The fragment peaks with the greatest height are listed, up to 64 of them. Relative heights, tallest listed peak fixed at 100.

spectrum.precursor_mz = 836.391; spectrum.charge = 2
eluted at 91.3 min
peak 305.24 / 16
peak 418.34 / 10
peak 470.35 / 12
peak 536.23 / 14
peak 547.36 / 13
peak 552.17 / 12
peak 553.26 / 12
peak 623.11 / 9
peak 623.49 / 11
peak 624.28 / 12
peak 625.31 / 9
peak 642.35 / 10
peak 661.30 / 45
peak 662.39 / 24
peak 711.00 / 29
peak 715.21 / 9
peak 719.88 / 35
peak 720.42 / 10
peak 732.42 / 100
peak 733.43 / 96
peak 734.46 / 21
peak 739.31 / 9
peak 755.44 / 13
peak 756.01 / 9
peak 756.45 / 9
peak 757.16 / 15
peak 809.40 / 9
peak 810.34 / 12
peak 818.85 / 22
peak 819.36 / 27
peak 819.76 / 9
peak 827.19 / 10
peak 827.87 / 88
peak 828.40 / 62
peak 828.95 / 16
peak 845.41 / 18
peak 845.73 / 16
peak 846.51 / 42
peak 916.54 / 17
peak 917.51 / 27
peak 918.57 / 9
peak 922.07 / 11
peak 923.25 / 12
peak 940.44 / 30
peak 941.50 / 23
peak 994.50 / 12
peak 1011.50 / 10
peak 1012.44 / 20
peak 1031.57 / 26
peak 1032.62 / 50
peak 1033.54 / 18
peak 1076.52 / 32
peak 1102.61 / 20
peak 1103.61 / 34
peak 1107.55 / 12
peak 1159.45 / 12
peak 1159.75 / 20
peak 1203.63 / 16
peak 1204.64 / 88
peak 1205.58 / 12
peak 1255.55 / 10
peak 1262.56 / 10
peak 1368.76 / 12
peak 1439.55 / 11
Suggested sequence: YASM[+15.9949]TADAIANELASK
Conf.: 99%
Other possibilities: nothing close
Molecular formula: C70H114N18O27S | Theoretical neutral mass: 1670.7822 Da | Explained intensity: 33% | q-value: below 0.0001 | Protein match: methionine adenosyltransferase (AB1Y20_005107, A0AB34J5M7) | Species: Prymnesium parvum | Precursor neutral mass: 1670.767 Da | Residues whose order the peaks leave open: Y1-M4, A14-K16
Peak annotations:
peak 305.24 / 16 (y3)
peak 418.34 / 10 (y4)
peak 470.35 / 12 (none)
peak 536.23 / 14 (none)
peak 547.36 / 13 (y5)
peak 552.17 / 12 (none)
peak 553.26 / 12 (none)
peak 623.11 / 9 (none)
peak 623.49 / 11 (none)
peak 624.28 / 12 (none)
peak 625.31 / 9 (none)
peak 642.35 / 10 (none)
peak 661.30 / 45 (y6)
peak 662.39 / 24 (y6 isotope)
peak 711.00 / 29 (none)
peak 715.21 / 9 (none)
peak 719.88 / 35 (none)
peak 720.42 / 10 (none)
peak 732.42 / 100 (y7)
peak 733.43 / 96 (none)
peak 734.46 / 21 (none)
peak 739.31 / 9 (none)
peak 755.44 / 13 (none)
peak 756.01 / 9 (none)
peak 756.45 / 9 (none)
peak 757.16 / 15 (none)
peak 809.40 / 9 (b8-H2O)
peak 810.34 / 12 (none)
peak 818.85 / 22 (none)
peak 819.36 / 27 (none)
peak 819.76 / 9 (none)
peak 827.19 / 10 (none)
peak 827.87 / 88 (precursor-H2O++)
peak 828.40 / 62 (none)
peak 828.95 / 16 (none)
peak 845.41 / 18 (y8)
peak 845.73 / 16 (none)
peak 846.51 / 42 (none)
peak 916.54 / 17 (y9)
peak 917.51 / 27 (none)
peak 918.57 / 9 (none)
peak 922.07 / 11 (none)
peak 923.25 / 12 (none)
peak 940.44 / 30 (b9)
peak 941.50 / 23 (b9 isotope)
peak 994.50 / 12 (none)
peak 1011.50 / 10 (b10)
peak 1012.44 / 20 (none)
peak 1031.57 / 26 (y10)
peak 1032.62 / 50 (none)
peak 1033.54 / 18 (none)
peak 1076.52 / 32 (none)
peak 1102.61 / 20 (y11)
peak 1103.61 / 34 (none)
peak 1107.55 / 12 (b11-H2O)
peak 1159.45 / 12 (none)
peak 1159.75 / 20 (none)
peak 1203.63 / 16 (y12)
peak 1204.64 / 88 (none)
peak 1205.58 / 12 (none)
peak 1255.55 / 10 (none)
peak 1262.56 / 10 (none)
peak 1368.76 / 12 (none)
peak 1439.55 / 11 (none)

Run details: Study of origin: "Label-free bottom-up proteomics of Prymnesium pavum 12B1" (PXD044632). Organism: Prymnesium parvum. enzyme=trypsin. The instrument was Orbitrap Fusion, and the fragmentation method was CID. Fragment masses are of low resolution, good to about 0.5 m/z.